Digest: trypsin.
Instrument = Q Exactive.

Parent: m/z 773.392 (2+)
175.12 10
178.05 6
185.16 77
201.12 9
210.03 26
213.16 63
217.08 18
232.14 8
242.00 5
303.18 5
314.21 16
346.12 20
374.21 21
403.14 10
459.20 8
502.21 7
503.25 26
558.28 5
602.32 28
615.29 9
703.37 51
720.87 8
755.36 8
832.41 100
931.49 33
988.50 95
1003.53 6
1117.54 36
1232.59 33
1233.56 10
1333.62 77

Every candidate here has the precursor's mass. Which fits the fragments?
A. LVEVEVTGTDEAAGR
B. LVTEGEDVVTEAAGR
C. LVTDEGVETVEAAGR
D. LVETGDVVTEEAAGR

It's C: LVTDEGVETVEAAGR. b and y ion matches: 7 for A, 10 for B, 16 for C and 10 for D.

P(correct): 99%
Matched peaks: 175.12: y1; 232.14: y2; 303.18: y3; 374.21: y4; 503.25: y5; 602.32: y6; 703.37: y7; 832.41: y8; 931.49: y9; 988.50: y10; 1117.54: y11; 1333.62: y13; 213.16: b2; 314.21: b3; 558.28: b5; 615.29: b6; 185.16: a2; 201.12: int(VT); 217.08: int(TD); 346.12: int(TDE); 403.14: int(TDEG); 459.20: int(ETVE)